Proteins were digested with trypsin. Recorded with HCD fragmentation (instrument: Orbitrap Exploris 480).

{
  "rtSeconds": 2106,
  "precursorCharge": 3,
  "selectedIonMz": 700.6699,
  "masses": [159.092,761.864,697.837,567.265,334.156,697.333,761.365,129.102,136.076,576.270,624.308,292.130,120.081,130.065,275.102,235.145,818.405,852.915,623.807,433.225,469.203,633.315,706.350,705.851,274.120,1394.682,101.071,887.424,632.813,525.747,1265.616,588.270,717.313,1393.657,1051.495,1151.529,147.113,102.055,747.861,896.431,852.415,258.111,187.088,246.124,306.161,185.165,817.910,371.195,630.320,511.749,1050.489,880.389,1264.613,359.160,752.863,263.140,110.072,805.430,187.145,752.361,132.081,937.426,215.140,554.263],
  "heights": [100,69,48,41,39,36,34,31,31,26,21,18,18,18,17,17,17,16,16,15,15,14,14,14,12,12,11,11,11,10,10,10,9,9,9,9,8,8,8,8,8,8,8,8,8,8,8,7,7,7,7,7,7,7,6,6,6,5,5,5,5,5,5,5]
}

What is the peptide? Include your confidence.
RYMHEYGLTIEQLSSWS [high, 99%]

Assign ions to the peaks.
292.130 = y_2+, 588.270 = b_4+, 717.313 = b_5+, 359.160 = b_5++, 880.389 = b_6+, 469.203 = b_7++, 1050.489 = b_8+, 525.747 = b_8++, 1151.529 = b_9+, 576.270 = b_9++, 1264.613 = b_10+, 632.813 = b_10++, 1393.657 = b_11+, 697.333 = b_11++, 761.365 = b_12++, 817.910 = b_13++, 274.120 = y_2-H2O+, 567.265 = b_9-H2O++, 623.807 = b_10-H2O++, 624.308 = b_10-NH3++, 752.361 = b_12-H2O++, 852.415 = b_14-H2O++, 852.915 = b_14-NH3++, 896.431 = b_15-NH3++, 187.145 = internal-LT-CO, 215.140 = internal-LT, 258.111 = internal-EQ, 371.195 = internal-IEQ, 101.071 = Imm-Q, 102.055 = Imm-E, 110.072 = Imm-H, 136.076 = Imm-Y, 159.092 = Imm-W, 633.315 = b_10++ M+1, 697.837 = b_11++ M+1, 752.863 = b_12-H2O++ M+1, 1051.495 = b_8+ M+1

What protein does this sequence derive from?
Acetyl-CoA C-acetyltransferase (MMP1212, Q6LXY2, Methanococcus maripaludis), residues 151 to 167.